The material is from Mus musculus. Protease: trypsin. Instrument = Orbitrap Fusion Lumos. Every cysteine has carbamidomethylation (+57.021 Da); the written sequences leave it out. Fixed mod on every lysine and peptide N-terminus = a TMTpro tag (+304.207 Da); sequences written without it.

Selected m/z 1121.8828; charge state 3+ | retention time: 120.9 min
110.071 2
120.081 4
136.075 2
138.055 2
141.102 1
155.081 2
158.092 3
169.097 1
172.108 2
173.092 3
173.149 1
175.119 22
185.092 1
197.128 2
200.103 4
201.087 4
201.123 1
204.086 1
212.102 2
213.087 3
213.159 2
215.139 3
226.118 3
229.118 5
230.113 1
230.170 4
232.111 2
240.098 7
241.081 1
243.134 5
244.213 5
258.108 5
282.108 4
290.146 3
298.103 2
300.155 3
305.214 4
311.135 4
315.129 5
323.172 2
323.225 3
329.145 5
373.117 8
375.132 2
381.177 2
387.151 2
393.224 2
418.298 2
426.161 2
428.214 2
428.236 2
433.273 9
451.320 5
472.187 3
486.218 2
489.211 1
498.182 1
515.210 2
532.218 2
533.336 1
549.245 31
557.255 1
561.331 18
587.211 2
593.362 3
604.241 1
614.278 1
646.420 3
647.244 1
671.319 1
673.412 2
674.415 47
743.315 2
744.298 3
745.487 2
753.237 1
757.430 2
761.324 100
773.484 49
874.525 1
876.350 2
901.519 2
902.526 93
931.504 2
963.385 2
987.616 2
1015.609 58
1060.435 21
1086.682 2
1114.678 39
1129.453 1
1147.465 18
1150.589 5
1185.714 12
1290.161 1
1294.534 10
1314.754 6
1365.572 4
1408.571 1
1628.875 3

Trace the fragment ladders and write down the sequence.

Precursor at m/z 1121.8828 and 3+, hence neutral mass 3362.627 Da.

The y-ion series, read from the C-terminus, with a start of 19.018 (water plus a proton):
y1 175.119: +156.101 = R
y2 290.146: +115.027 = D
y4 549.245: +259.099 = a gap, perhaps C(+57.02) + V, or M + Q
y6 761.324: +212.079 = a gap, perhaps D + P
y7 876.350: +115.026 = D
y8 963.385: +87.035 = S
y9 1060.435: +97.050 = P
y10 1147.465: +87.030 = S
y11 1294.534: +147.069 = F
y12 1365.572: +71.038 = A
From the last y ion up to MH+: 1998.06 = an unresolved gap

From the N-terminus, the b series, with one proton (1.007) as its origin:
b1 433.273: +432.266 = Q with the terminal +304.21
b2 561.331: +128.058 = Q
b3 674.415: +113.084 = L/I
b4 773.484: +99.069 = V
b5 902.526: +129.042 = E
b6 1015.609: +113.083 = L/I
b7 1114.678: +99.069 = V
b8 1185.714: +71.036 = A
b9 1314.754: +129.040 = E
b(n) 1628.875: +314.121 = a gap, perhaps Q + W

Between the cleavages of b 1628.875 and y 1365.572, by the precursor mass: 370.19 = an unresolved gap

Result: QQLVELVAE[gap 314.121][gap 370.19]AFSPSD[gap 212.079][gap 259.099]DR, incomplete where a mass is shown. L stands for leucine or isoleucine, which have the same mass.

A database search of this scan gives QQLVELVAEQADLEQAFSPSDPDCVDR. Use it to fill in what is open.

QAD weighs 314.123, for the gap of 314.121.
LEQ weighs 370.185, for the gap of 370.19.
PD weighs 212.080, for the gap of 212.079.
C(cam)V weighs 259.099, for the gap of 259.099.
Calculated mass 3362.626 Da; observed 3362.627 Da.

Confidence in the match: secure, 99%
Assigned peaks: 175.119 y1 | 290.146 y2 | 549.245 y4 | 761.324 y6 | 876.350 y7 | 963.385 y8 | 1060.435 y9 | 1147.465 y10 | 1294.534 y11 | 1365.572 y12 | 433.273 b1 | 561.331 b2 | 674.415 b3 | 773.484 b4 | 902.526 b5 | 1015.609 b6 | 1114.678 b7 | 1185.714 b8 | 1314.754 b9 | 1628.875 b12 | 158.092 y1-NH3 | 532.218 y4-NH3 | 647.244 y5-NH3 | 743.315 y6-H2O | 744.298 y6-NH3 | 1129.453 y10-H2O | 533.336 a2 | 646.420 a3 | 745.487 a4 | 874.525 a5 | 987.616 a6 | 1086.682 a7 | 172.108 int. QA-CO | 173.092 int. AE-CO | 185.092 int. SP | 200.103 int. QA | 201.087 int. AE | 201.123 int. VE-CO | 213.087 int. DP | 213.159 int. LV | 215.139 int. EL-CO | 229.118 int. VE | 230.113 int. EQ-CO | 240.098 int. EQ-H2O | 243.134 int. EL | 258.108 int. EQ | 300.155 int. VAE | 311.135 int. AEQ-H2O | 315.129 int. QAD | 329.145 int. AEQ | 373.117 int. PDC | 375.132 int. DCV | 387.151 int. SPSD | 428.214 int. VAEQ | 472.187 int. PDCV | 486.218 int. DLEQ | 587.211 int. PDCVD | 120.081 immonium F | 305.214 intact tag